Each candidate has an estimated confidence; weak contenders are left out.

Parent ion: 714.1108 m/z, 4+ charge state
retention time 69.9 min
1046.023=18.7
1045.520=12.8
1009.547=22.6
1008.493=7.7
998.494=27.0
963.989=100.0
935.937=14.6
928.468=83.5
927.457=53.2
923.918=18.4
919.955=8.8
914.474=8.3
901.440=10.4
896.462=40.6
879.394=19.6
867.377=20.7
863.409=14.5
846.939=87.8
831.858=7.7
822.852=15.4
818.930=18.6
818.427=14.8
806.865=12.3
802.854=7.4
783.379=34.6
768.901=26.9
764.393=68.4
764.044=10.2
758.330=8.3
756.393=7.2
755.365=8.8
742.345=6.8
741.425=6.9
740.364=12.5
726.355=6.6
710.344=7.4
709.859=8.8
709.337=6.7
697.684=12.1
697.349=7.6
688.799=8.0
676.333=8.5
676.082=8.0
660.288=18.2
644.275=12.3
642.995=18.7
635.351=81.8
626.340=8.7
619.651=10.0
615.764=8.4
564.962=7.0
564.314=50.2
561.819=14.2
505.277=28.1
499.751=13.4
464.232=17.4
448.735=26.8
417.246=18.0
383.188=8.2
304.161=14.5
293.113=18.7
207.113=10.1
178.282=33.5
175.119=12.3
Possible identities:
- KIPLVFGSDAHQAGDVGYAYEAFLER (confidence 90%)
Modifications: none; Chemical formula: C131H193N33O39; Error: +0.3 ppm; Explained intensity: 61%; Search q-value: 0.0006; Order not shown by the fragments: K1-D15
Peak identities: y1 at 175.119, int(YE) at 293.113, y2 at 304.161, y3 at 417.246, y7^2 at 464.232, y8^2 at 499.751, y4 at 564.314, b17^3 at 564.962, y5 at 635.351, b19^3 at 642.995, b20^3 at 697.349, b20^3 13C at 697.684, precursor-NH3^4 at 709.859, b21^3 at 740.364, b22^3 at 764.044, y6 at 764.393, b15^2 at 768.901, b16^2 at 818.427, b16^2 13C at 818.930, b17^2 at 846.939, b18-NH3^2 at 919.955, y7 at 927.457, b18^2 at 928.468, b19^2 at 963.989, y8 at 998.494, b20^2 at 1045.520, b20^2 13C at 1046.023

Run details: The analysed material came from Bacillus subtilis subsp. subtilis str. 168. Sample conditions: strain: 168; material: cells, soluble proteome; treatment: in-cell crosslinking with DSSO; extract: crosslinked peptides enriched by cation exchange and size exclusion chromatography. Cleaved with trypsin. The mass spectrometer was Orbitrap Fusion Lumos.